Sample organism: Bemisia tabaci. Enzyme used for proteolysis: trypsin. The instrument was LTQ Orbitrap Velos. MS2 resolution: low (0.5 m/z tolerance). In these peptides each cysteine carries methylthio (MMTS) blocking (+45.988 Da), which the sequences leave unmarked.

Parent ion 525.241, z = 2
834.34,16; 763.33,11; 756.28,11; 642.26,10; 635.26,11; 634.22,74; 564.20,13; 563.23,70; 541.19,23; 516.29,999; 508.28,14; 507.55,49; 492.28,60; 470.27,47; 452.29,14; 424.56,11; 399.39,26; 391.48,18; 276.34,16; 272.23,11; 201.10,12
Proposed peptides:
- QSAEAATDEK (near certain)
Mods: none; Monoisotopic mass: 1048.4673 Da; Bonds covered: 3 of 9; From protein: Uncharacterized protein (BEMITA_LOCUS9390, A0A9P0AH94); Position in protein: 101-110; Species: Bemisia tabaci; Stretches of unproven order: Q1-E4, T7-K10
Explained peaks:
* 470.27 = b5-NH3
* 492.28 = y4
* 516.29 = precursor-H2O^2
* 541.19 = b6-NH3
* 563.23 = y5
* 564.20 = y5 isotope
* 634.22 = y6
* 635.26 = y6 isotope